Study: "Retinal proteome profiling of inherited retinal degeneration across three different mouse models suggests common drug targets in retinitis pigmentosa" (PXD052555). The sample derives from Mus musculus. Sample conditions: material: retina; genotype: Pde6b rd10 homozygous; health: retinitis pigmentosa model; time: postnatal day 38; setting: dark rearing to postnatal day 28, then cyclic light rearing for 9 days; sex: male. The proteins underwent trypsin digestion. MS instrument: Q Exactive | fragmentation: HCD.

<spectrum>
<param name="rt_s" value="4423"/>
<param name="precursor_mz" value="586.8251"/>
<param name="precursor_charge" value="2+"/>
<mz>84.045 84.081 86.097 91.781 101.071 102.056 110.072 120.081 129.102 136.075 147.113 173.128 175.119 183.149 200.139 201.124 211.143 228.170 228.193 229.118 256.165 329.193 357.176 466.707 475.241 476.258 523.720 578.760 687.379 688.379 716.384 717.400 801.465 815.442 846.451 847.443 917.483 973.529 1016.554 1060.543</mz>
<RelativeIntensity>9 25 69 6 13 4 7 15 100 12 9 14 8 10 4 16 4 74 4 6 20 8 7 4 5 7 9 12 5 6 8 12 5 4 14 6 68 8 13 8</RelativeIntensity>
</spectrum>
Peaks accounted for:
y(1): 175.119
y(3): 329.193
y(4): 476.258
y(6): 717.400
y(7): 846.451
y(8): 917.483
y(9): 1016.554
b(2): 256.165
a(1): 129.102
a(2): 228.170
E-H2O immonium: 84.045
L/I immonium: 86.097
Q immonium: 101.071
E immonium: 102.056
F immonium: 120.081
Match: [+57.0215]-VVAEQLFGPR
Confidence: favoured
Could also be: none
Observed mass: 1171.636 Da